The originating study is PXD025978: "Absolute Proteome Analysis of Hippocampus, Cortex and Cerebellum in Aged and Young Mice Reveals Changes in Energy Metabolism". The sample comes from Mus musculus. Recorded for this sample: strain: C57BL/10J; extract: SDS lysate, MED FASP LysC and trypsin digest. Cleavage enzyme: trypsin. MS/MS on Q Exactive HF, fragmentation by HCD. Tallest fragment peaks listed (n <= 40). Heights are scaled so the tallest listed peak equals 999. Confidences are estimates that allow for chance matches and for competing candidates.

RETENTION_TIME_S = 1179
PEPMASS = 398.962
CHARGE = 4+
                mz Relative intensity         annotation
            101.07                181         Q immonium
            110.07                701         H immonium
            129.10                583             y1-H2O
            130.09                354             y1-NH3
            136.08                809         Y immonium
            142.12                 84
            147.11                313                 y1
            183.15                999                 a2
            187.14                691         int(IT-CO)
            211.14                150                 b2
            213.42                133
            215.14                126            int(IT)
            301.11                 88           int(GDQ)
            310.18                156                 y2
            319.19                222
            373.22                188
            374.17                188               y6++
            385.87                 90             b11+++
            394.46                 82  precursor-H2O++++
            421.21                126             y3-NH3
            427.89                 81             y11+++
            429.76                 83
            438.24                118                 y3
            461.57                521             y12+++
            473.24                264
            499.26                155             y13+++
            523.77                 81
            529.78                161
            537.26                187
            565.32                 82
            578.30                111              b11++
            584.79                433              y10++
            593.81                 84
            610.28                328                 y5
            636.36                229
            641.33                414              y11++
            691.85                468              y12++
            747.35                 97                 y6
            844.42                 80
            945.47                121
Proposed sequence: PITIGRHAHGDQYK (99%)
PTMs: none
Chemical formula: C70H109N23O20
Matched intensity: 81%
Order taken from the database: G5-A8, G10-D11